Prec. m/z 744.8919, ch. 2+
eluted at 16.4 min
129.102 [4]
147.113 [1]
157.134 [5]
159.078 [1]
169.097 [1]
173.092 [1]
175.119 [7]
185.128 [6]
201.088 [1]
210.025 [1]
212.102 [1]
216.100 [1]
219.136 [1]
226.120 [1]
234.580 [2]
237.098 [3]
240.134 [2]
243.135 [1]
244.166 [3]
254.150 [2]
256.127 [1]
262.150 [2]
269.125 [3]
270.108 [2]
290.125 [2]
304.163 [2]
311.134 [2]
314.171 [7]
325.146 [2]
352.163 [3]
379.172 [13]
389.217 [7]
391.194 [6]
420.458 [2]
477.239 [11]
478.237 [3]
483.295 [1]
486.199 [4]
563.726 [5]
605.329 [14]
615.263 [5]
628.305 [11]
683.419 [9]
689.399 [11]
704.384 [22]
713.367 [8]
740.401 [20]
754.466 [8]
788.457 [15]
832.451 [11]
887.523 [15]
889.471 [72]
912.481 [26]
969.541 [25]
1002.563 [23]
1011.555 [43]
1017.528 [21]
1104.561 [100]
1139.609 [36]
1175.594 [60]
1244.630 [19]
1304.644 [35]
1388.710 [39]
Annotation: 157.134 a2; 159.078 int(AS); 173.092 int(EA-CO); 175.119 y1; 185.128 b2; 201.088 int(EA); 216.100 int(SQ); 243.135 int(LE); 304.163 y2; 314.171 b3; 391.194 y3; 605.329 y5; 704.384 y6; 832.451 y7; 889.471 y8; 1017.528 y9; 1104.561 y10; 1175.594 y11; 1304.644 y12
Match: ALEASQGQVTLSER
How sure: 0.90
Formula: C61H105N19O24
Calculated monoisotopic mass: 1487.7580 Da
Error: +7.6 ppm
Intensity explained: 48%
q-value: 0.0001
Precursor neutral mass: 1487.769 Da

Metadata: The sample derives from Chlamydomonas reinhardtii. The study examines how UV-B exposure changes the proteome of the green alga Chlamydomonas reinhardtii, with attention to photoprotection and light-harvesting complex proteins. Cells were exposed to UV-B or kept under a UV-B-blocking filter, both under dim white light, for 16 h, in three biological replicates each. Sample conditions: material: cells, membrane-enriched pellet; treatment: UV-B; time: 16 h; medium: High Salt Medium. The peptides result from digestion with trypsin. Acquired on Q Exactive HF.